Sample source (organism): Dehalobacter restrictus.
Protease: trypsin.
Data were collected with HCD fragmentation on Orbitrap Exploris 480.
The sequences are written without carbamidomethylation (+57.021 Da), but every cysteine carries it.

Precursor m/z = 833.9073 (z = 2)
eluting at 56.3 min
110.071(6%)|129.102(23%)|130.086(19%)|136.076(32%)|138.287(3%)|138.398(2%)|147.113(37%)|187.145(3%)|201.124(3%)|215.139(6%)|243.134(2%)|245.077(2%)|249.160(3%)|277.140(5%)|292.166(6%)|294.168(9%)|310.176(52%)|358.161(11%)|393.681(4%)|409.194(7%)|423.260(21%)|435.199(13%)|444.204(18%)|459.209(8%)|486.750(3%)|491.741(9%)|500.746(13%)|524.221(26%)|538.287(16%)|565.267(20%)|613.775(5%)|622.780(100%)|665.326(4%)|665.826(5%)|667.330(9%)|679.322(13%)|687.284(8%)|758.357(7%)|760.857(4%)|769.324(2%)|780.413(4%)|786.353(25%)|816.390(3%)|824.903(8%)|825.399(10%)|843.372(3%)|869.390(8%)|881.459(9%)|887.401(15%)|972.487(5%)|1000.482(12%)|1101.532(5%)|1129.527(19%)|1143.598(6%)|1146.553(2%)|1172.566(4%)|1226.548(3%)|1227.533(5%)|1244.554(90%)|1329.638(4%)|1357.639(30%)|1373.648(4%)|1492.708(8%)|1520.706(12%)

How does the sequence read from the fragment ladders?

The precursor appears at m/z 833.9073 with charge 2+; its neutral mass is 1665.800 Da.

Series: y; read from: C-terminus; start: water plus a proton (19.018):
y1 147.113: +128.095 = K
y2 310.176: +163.063 = Y
y3 423.260: +113.084 = L/I
y4 538.287: +115.027 = D
y5 667.330: +129.043 = E
y6 780.413: +113.083 = L/I
y7 881.459: +101.046 = T
y9 1143.598: +262.139 = a gap, perhaps V + Y
y11 1373.648: +230.050 = a mass that would fit D + D
Subtracting the last y ion from MH+: 293.16 = a gap, perhaps H + R

b ladder, starting at 1.007 for a proton, read from the N-terminus:
b2 294.168: +293.161 = a gap, perhaps H + R
b3 409.194: +115.026 = D
b4 524.221: +115.027 = D
b5 687.284: +163.063 = Y
b6 786.353: +99.069 = V
b7 887.401: +101.048 = T
b8 1000.482: +113.081 = L/I
b9 1129.527: +129.045 = E
b10 1244.554: +115.027 = D
b11 1357.639: +113.085 = L/I
b12 1520.706: +163.067 = Y
Last b -> MH+ - H2O (whole peptide): 128.09 = K

Putting the steps together: {293.161}DDYVTLEDLYK. This is not a full sequence. Each L may be isoleucine.

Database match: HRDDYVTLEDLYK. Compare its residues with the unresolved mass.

293.161 Da is HR, whose residues add up to 293.160.
The whole peptide comes to 1665.800 Da, against 1665.800 measured.

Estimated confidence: 99%
Ions assigned: 622.780 = b10^2+, 1244.554 = b10, 310.176 = y2, 147.113 = y1, 136.076 = immonium Y, 1357.639 = b11, 524.221 = b4, 786.353 = b6, 129.102 = y1-18, 423.260 = y3, 565.267 = b9^2+, 130.086 = y1-17, 1129.527 = b9, 444.204 = b7^2+, 538.287 = y4, 887.401 = b7, 435.199 = b7-18^2+, 679.322 = b11^2+, 500.746 = b8^2+, 1520.706 = b12, 1000.482 = b8, 358.161 = internal LED, 825.399 = precursor-17^2+, 667.330 = y5, 881.459 = y7, 294.168 = b2, 491.741 = b8-18^2+, 459.209 = internal TLED, 1492.708 = a12, 869.390 = b7-18, 824.903 = precursor-18^2+, 687.284 = b5, 758.357 = a6, 409.194 = b3, 292.166 = y2-18, 110.071 = immonium H, 1143.598 = y9, 215.139 = internal TL, 277.140 = b2-17, 613.775 = b10-18^2+, 972.487 = a8, 1227.533 = b10-17, 1101.532 = a9, 1329.638 = a11, 1373.648 = y11, 780.413 = y6, 393.681 = b6^2+, 760.857 = b12^2+, 1226.548 = b10-18, 201.124 = internal VT, 187.145 = internal TL-28, 243.134 = internal LE, 769.324 = b6-17, 245.077 = internal ED